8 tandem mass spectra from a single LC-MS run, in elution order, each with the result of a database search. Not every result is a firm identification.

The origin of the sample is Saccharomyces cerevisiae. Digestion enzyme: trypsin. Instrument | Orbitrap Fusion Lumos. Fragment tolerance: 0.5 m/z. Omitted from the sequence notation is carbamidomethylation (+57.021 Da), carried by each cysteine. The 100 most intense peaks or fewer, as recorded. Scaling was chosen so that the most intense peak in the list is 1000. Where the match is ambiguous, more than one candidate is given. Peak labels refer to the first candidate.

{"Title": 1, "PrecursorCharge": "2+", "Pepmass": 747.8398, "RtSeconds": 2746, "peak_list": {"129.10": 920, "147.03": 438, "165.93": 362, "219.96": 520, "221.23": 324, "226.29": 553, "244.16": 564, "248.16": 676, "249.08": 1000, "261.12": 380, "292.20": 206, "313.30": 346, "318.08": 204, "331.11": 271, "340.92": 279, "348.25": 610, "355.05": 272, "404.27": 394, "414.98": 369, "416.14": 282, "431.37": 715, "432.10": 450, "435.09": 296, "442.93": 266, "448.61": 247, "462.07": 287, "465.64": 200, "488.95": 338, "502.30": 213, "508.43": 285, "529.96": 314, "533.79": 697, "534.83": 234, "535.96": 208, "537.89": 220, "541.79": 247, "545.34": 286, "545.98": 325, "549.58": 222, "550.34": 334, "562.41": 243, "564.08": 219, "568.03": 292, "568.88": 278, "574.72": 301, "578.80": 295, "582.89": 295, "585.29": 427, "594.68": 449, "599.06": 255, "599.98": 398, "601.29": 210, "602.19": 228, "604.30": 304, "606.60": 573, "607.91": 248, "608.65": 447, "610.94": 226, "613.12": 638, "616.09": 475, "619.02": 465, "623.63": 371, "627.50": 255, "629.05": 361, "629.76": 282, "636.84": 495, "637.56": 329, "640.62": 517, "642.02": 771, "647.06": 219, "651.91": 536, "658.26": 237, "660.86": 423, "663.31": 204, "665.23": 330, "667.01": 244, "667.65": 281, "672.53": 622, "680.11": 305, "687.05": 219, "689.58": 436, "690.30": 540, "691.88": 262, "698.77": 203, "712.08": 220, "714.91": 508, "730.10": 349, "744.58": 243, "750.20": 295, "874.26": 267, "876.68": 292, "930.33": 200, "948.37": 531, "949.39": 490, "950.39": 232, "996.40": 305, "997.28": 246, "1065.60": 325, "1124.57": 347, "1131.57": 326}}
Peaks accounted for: y1 +K (147.03), y2 +N (261.12), y3 +S (348.25), y5 +TT (550.34), y7 +IS (750.20), y9 +PT (948.37), y1-H2O (129.10), y3-NH3 (331.11), y9-H2O (930.33), y11-H3PO4 (1131.57), b3-H2O (414.98), b6-H3PO4 (647.06), p-H3PO4(2+) (698.77)
Rank 1: QHS(ph)NPTISTTSNK (very likely, 95%)
Modified residues: phosphorylation on S3 | Backbone bonds with an ion: 6 of 12 | Protein match: Uncharacterized protein YBR225W (YBR225W, P38321) | Observed mass: 1493.665 Da

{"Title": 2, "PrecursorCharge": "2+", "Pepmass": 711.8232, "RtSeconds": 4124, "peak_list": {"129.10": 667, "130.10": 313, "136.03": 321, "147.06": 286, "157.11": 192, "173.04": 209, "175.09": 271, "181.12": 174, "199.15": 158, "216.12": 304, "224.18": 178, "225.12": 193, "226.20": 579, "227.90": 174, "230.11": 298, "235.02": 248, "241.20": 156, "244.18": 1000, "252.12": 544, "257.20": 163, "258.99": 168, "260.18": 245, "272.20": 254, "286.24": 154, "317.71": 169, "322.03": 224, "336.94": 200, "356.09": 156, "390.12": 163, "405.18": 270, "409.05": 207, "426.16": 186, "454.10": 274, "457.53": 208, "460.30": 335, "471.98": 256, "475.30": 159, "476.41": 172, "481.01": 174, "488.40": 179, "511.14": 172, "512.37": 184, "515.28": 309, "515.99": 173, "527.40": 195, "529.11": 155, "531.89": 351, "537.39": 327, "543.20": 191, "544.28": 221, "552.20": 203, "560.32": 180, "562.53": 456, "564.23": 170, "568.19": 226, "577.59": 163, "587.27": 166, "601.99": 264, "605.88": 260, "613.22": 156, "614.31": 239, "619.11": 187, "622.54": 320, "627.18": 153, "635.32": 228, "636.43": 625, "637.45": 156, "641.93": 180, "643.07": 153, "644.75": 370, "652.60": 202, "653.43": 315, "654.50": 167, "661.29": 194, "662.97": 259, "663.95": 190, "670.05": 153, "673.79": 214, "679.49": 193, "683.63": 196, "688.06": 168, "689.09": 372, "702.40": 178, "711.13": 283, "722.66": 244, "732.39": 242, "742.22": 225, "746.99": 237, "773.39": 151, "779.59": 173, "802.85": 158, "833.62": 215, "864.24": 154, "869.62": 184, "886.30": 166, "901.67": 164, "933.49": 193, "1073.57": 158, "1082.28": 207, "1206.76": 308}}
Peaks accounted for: y1 +K (147.06), y2 +P (244.18), y7 (689.09), b2 +NH (252.12), b4 +SD (454.10), y1-H2O (129.10), y2-H2O (226.20), y11-H3PO4 (1073.57), y11-H3PO4(2+) (537.39), b2-NH3 (235.02), b3-NH3 (322.03), a2 (224.18), a4 or y4-H2O (426.16), p-H3PO4(2+) (662.97)
Rank 1: NHSDS(ph)ISASSLPK (toss-up, 55%); NHS(ph)DSISASSLPK (long shot, 15%); NHSDSIS(ph)ASSLPK (long shot, 15%); NHSDSISASS(ph)LPK (long shot, 5%)
Protein match: Serine/threonine-protein kinase HAL5 (HAL5, P38970) | Observed mass: 1421.632 Da

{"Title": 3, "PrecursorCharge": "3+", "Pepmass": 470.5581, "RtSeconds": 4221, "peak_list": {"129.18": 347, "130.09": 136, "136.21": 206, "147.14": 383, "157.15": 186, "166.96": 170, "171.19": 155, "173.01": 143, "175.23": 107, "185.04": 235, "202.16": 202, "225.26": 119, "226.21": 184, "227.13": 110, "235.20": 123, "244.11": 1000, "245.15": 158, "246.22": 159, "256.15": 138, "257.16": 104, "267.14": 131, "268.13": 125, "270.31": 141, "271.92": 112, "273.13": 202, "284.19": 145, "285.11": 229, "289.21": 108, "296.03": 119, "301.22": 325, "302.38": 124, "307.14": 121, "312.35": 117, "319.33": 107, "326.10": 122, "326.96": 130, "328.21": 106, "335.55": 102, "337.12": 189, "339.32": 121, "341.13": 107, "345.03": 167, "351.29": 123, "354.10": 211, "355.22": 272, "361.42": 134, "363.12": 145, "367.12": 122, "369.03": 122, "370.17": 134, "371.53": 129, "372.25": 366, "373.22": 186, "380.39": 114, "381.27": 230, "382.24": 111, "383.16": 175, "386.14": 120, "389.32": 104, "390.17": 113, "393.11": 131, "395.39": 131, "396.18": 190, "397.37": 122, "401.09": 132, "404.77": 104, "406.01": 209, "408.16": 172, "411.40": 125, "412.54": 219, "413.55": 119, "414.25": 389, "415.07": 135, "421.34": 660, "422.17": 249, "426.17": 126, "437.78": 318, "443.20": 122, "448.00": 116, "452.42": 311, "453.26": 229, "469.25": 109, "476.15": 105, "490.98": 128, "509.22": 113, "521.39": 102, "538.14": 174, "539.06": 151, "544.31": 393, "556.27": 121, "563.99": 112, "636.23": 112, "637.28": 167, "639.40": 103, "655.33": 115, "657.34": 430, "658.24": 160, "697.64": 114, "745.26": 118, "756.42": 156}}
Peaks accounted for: y1 +K (147.14), y2 +P (244.11), y3 +H (381.27), y4 +Y (544.31), y5 +L (657.34), y6 +V (756.42), b2 +SN (202.16), y1-H2O (129.18), y2-H2O (226.21), y5-H2O (639.40), b2-NH3 (185.04), b3-H2O (285.11), b4-H3PO4 (372.25), b7-H3PO4 (655.33), p-H3PO4(3+) (437.78), y5 M+1 (658.24)
Rank 1: SNTS(ph)PSVLYHPK (toss-up, 50%); SNT(ph)SPSVLYHPK (long shot, 30%); S(ph)NTSPSVLYHPK (long shot, 10%); SNTSPS(ph)VLYHPK (long shot, 5%)
Protein match: Protein NIS1 (NIS1, P53939) | Observed mass: 1408.652 Da

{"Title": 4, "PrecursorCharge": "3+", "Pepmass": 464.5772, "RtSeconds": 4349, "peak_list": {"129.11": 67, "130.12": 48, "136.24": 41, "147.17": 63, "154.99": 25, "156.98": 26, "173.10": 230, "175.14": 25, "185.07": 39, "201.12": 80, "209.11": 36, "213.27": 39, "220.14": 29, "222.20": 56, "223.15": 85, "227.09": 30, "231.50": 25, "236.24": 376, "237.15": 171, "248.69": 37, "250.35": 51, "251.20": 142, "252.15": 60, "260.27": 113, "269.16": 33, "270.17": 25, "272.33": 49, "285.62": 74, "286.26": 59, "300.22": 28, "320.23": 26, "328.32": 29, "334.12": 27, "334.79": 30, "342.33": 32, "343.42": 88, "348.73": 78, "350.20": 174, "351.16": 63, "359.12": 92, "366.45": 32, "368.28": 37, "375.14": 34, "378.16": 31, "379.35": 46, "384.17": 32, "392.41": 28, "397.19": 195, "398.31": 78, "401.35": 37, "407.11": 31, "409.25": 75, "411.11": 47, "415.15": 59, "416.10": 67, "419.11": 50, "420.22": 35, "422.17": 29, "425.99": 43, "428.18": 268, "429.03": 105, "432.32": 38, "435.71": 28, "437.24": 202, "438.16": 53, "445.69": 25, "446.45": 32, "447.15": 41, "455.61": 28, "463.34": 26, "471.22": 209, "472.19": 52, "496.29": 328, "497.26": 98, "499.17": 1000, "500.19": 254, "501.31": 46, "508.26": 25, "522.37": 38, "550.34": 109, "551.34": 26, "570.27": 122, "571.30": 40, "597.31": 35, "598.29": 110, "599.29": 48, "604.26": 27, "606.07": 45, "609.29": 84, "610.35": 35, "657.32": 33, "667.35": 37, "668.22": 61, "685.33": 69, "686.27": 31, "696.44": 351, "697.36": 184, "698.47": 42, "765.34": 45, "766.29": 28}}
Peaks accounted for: y1 +K (147.17), y2 +L (260.27), y3 +H (397.19), y4 +V (496.29), y5 +I (609.29), y6 +S (696.44), b3 +RSD (359.12), b4-H3PO4 (428.18), b5-H3PO4 (499.17), b6-H3PO4 (598.29), b7-H3PO4 (685.33), b7-H3PO4(2+) (343.42), b4-H3PO4 M+1 (429.03), y4 M+1 (497.26), b5-H3PO4 M+1 (500.19), b6-H3PO4 M+1 (599.29), y5 M+1 (610.35), b7-H3PO4 M+1 (686.27), y6 M+1 (697.36)
Rank 1: RSDS(ph)AVSIVHLK (likely, 75%); RS(ph)DSAVSIVHLK (long shot, 20%)
Protein match: Glycerol-3-phosphate dehydrogenase [NAD(+)] 2, mitochondrial (GPD2, P41911) | Observed mass: 1390.710 Da

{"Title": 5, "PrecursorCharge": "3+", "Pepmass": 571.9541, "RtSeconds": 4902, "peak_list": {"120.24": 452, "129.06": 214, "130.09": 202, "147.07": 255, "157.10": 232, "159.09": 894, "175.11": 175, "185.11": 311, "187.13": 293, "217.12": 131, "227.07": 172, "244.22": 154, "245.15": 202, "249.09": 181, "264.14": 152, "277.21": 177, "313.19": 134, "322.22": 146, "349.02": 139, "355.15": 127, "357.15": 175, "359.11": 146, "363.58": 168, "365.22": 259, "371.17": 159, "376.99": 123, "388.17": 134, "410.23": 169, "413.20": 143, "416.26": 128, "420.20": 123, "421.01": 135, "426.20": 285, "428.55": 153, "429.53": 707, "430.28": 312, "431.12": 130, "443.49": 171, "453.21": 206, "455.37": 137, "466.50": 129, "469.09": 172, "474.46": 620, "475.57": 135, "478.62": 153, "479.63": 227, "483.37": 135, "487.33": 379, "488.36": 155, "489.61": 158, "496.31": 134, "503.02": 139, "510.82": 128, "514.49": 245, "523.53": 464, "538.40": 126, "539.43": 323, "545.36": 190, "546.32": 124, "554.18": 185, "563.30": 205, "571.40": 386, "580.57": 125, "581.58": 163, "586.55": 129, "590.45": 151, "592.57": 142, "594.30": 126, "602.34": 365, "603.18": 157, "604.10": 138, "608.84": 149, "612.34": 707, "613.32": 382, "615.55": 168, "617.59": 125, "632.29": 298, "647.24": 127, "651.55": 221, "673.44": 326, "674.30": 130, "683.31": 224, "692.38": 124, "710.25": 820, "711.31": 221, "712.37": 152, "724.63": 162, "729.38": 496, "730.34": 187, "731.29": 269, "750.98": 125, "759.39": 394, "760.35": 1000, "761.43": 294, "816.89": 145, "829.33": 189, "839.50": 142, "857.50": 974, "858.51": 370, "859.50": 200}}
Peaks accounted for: y1 +K (147.07), y3 +LR (416.26), y4 +A (487.33), y5 +D (602.34), y6 +A (673.44), y7 +S (760.35), y8 +P (857.50), y9(2+) +F (503.02), b6 (710.25), b14(3+) (523.53), b2-NH3 (227.07), b3-H3PO4 (313.19), b3-H3PO4(2+) (157.10), b4-H3PO4 (426.20), b6-H3PO4 (612.34), b7-H3PO4 (759.39), a1 or y1-H2O (129.06), b2 or y4(2+) (244.22), y8(2+) or b7(2+) (429.53), p-H3PO4(3+) (539.43), Imm-F (120.24), y4 M+1 (488.36), y5 M+1 (603.18), y6 M+1 (674.30), b6 M+1 (711.31), y7 M+1 (761.43), y8 M+1 (858.51)
Rank 1: RSS(ph)IGEFPSADALRK (likely, 70%); RS(ph)SIGEFPSADALRK (long shot, 25%)
Protein match: Protein ARG5,6, mitochondrial (ARG5,6, Q01217) | Observed mass: 1712.840 Da

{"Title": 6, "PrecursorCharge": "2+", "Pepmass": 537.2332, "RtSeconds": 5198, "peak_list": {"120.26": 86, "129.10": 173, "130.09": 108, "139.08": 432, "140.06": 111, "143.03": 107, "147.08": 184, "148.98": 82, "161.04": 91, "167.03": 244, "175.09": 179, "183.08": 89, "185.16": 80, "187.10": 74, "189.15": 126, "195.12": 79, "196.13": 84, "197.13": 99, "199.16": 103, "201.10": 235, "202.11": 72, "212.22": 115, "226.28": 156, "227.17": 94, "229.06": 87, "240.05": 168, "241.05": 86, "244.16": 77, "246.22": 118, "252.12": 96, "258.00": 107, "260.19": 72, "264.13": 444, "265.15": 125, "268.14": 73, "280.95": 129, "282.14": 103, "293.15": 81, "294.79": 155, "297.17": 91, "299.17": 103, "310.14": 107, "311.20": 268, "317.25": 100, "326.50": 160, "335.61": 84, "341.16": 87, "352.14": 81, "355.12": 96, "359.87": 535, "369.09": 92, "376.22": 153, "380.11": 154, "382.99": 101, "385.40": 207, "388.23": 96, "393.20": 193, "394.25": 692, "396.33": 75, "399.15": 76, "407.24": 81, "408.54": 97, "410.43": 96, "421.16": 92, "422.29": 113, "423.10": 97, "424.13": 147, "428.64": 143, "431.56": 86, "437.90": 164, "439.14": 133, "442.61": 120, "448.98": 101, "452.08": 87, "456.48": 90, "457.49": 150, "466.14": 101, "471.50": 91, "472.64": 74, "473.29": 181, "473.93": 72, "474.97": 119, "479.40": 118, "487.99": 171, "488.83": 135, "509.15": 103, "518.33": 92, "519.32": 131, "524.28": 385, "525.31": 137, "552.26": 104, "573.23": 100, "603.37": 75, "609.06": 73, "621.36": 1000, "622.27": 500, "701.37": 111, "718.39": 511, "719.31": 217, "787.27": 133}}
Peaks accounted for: y1 +R (175.09), y2 +A (246.22), y3 +F (393.20), y4 +M (524.28), y5 +P (621.36), y6 +P (718.39), y6(2+) (359.87), b2 +TS (189.15), y3-NH3 (376.22), y5-H2O (603.37), y6-NH3 (701.37), y7-H3PO4(2+) (394.25), b4-H3PO4 (355.12), a2 (161.04), y4 M+1 (525.31), y5 M+1 (622.27), y6 M+1 (719.31)
Rank 1: TSS(ph)PPMFAR (near certain, 98%)
Modified residues: phosphorylation on S3 | Backbone bonds with an ion: 7 of 8 | Protein match: Kelch repeat-containing protein 1 (KEL1, P38853) | Observed mass: 1072.452 Da

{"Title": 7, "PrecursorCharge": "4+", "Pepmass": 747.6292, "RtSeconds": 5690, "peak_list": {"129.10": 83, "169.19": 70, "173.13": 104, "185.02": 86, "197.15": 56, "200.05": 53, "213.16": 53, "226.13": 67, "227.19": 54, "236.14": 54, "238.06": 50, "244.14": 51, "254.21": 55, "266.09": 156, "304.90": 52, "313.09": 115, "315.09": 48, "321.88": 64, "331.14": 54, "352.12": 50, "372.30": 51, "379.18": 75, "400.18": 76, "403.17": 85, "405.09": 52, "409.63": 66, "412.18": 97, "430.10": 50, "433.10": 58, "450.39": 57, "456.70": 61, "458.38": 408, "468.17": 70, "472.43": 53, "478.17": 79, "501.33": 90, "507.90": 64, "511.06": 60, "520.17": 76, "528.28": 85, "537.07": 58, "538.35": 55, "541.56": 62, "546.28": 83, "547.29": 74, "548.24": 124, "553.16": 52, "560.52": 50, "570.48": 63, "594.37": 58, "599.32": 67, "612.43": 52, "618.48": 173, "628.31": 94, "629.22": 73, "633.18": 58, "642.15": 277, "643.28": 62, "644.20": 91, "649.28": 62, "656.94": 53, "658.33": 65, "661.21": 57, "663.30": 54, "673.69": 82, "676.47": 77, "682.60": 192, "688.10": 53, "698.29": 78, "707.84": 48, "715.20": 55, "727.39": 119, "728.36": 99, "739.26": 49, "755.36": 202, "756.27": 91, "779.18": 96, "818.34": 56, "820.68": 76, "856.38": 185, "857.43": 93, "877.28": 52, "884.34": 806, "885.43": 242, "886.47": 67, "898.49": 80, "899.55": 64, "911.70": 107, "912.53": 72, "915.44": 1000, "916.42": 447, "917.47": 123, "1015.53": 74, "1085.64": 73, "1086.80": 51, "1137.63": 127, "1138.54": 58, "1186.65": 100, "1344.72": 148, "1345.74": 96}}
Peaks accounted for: y3 +PMR (403.17), y4(2+) +K (266.09), y7 +AES (818.34), y8 +P (915.44), y8(2+) (458.38), y11 +TAV (1186.65), y13 +SA (1344.72), y15(2+) +LV (779.18), b3 +RNE (400.18), b4 +Q (528.28), b5 +N (642.15), b6 +L (755.36), b7 +E (884.34), y8-NH3 (898.49), y18-H3PO4(2+) (911.70), a1 (129.10), a6 (727.39), a7 (856.38), b10(2+) or y5 (618.48), b5 M+1 (643.28), b6 M+1 (756.27), b7 M+1 (885.43), y8 M+1 (916.42), y13 M+1 (1345.74)
Rank 1: RNEQNLEPSS(ph)PVLVSATAVPAESKPMR (likely, 75%); RNEQNLEPS(ph)SPVLVSATAVPAESKPMR (long shot, 20%)
Protein match: Probable 26S proteasome subunit YTA6 (YTA6, P40328) | Observed mass: 2986.488 Da

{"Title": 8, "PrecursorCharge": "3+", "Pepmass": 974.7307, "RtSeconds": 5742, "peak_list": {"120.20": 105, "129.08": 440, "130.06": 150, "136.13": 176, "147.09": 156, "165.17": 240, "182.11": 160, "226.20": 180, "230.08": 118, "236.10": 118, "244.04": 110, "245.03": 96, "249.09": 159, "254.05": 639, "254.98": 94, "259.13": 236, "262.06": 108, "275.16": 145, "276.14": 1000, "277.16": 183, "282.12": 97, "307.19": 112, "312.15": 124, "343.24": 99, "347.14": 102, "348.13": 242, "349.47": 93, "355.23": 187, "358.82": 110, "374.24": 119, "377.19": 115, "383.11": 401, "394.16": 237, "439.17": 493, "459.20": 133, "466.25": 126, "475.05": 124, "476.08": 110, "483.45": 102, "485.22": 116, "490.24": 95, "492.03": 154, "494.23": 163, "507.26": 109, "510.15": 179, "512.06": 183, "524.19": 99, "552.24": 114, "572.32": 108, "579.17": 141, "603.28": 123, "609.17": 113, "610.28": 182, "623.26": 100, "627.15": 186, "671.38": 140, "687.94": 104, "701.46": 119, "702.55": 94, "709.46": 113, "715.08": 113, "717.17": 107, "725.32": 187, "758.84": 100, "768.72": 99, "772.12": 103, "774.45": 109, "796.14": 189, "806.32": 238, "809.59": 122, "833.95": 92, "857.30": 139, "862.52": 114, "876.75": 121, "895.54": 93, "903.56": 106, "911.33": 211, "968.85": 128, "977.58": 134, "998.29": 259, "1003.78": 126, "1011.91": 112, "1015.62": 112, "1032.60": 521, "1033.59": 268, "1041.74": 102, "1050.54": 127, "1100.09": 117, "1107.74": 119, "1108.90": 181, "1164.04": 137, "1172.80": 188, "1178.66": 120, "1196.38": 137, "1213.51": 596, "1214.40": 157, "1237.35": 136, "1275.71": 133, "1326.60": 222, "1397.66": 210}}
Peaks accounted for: y1 +K (147.09), y2 +K (275.16), y3 +V (374.24), y9 (1032.60), y11 +DK (1275.71), y15(2+) (862.52), y18(2+) +FND (1050.54), y20(2+) +ED (1172.80), y21(2+) +E (1237.35), b4 (579.17), y1-H2O (129.08), Imm-F (120.20), Imm-Y (136.13), y9 M+1 (1033.59)
Rank 1: S(ph)S(ph)DEEDFNDIYGDDKPTTTEEVKK (very likely, 90%)
Modified residues: phosphorylation on S1 and phosphorylation on S2 | Backbone bonds with an ion: 9 of 23 | Protein match: Nuclear polyadenylated RNA-binding protein 4 (HRP1, Q99383) | Observed mass: 2921.170 Da